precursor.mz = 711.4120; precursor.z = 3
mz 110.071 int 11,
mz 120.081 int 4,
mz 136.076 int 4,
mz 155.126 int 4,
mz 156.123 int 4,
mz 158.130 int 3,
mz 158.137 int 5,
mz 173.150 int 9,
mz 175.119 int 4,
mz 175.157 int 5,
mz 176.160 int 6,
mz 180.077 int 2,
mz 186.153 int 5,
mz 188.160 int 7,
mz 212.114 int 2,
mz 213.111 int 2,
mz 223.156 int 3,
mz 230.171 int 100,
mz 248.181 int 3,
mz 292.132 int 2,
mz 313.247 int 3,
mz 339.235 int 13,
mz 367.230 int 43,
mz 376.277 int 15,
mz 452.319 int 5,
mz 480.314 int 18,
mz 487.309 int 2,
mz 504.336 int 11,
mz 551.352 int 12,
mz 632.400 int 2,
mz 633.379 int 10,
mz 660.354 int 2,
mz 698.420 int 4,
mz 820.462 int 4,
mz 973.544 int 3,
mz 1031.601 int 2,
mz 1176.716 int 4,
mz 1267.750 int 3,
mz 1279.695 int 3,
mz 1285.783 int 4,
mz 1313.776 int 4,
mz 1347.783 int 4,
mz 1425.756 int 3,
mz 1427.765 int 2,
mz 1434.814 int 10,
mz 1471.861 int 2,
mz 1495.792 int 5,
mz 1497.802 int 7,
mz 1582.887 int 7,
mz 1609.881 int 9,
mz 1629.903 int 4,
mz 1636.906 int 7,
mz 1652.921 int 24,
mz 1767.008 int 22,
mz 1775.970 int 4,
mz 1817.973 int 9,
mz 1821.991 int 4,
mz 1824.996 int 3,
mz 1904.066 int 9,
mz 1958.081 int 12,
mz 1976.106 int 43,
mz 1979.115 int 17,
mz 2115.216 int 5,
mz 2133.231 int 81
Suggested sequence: [TMT6plex]-HIAFSGNK[TMT6plex]WEQK[TMT6plex], confident
PTMs: a TMT 6/10/11-plex tag on the N-terminus, a TMT 6/10/11-plex tag on K8 and a TMT 6/10/11-plex tag on K12
Molecular formula: C90[13C]12H157N22[15N]3O24
Calculated mass: 2131.2147 Da
Error: -0.2 ppm
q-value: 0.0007
Protein match: Large ribosomal subunit protein uL13m (MRPL13, Q9BYD1)
Residues: 64-75
Precursor neutral mass: 2131.214 Da
Annotated peaks: cleaved tag 230.17, b1 367.23, y10 1652.92, b2 480.31, y1 376.28, a1 339.24, b3 551.35, y2 504.34, imm(H) 110.07, y3 633.38, y8 1434.81, a2 452.32, imm(F) 120.08, b4 698.42, y7 1347.78, a8 1285.78, b8 1313.78, y5 1176.72, y2-NH3 487.31, internal FSG 292.13

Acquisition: In terms of species, the sample is from Homo sapiens. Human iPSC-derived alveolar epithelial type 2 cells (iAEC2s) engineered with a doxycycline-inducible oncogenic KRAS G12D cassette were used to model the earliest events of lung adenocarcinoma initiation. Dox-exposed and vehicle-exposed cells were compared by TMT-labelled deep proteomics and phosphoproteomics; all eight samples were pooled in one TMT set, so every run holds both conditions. Recorded for this sample: strain: iPSC line with NKX2-1 GFP and SFTPC tdTomato reporters; material: iPSC-derived alveolar epithelial type 2 cells; genotype: doxycycline-inducible KRAS G12D in AAVS1; extract: whole proteome; tmt mix: doxycycline vs vehicle. Digestion enzyme: trypsin. The measurements were made on Q Exactive HF-X. Note that fragments of known charge are reported as if singly charged.